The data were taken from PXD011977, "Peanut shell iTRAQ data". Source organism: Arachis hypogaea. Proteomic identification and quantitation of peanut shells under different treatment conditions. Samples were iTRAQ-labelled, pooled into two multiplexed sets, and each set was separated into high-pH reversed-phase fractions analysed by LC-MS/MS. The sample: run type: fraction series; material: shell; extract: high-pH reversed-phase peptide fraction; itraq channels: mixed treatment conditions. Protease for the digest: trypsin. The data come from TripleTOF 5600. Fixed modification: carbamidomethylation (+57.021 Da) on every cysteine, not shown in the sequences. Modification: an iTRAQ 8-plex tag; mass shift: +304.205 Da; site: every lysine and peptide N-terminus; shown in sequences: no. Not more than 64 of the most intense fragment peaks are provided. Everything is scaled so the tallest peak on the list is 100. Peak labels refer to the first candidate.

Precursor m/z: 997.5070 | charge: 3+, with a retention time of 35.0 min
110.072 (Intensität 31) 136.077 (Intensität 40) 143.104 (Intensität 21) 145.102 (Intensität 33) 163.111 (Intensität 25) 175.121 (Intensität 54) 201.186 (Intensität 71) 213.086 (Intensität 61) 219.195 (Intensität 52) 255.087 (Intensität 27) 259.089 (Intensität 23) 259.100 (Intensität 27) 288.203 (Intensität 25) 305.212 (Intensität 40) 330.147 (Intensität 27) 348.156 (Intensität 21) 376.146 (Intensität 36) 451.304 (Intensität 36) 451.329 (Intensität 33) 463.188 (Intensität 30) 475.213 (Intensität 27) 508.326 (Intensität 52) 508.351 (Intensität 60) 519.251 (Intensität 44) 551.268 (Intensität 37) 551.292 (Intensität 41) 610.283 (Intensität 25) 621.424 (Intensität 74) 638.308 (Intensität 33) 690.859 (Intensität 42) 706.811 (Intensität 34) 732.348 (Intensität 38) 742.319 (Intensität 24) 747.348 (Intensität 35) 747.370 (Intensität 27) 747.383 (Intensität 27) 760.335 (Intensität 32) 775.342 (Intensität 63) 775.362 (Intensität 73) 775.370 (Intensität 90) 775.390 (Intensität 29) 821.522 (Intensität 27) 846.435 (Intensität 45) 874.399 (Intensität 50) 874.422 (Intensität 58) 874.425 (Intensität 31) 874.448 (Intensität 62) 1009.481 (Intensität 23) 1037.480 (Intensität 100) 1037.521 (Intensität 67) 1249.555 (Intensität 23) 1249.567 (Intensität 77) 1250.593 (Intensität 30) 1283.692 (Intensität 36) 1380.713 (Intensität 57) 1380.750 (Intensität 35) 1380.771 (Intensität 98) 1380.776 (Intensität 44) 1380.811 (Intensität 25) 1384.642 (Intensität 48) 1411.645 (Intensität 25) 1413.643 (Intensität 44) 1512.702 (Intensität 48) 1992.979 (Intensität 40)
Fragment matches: y3 (621.424), y9 (1283.692), y10 (1380.771), b3 (638.308), b4 (775.370), b5 (874.448), b6 (1037.521), b6(2+) (519.251), b8 (1249.567), b10-H2O(2+) (747.348), a4 (747.370), internal PSY (348.156), imm(H) (110.072), imm(Y) (136.077), cleaved tag (305.212)
Shortlist: {"MDSHVYPDYVVPPSYDSLLGK": "90%"}
Modified residues: only the fixed ones | Chemical formula: C123[13C]14H208N30[15N]2O40S | Bonds covered: 8 of 20 | Neutral mass: 2989.499 Da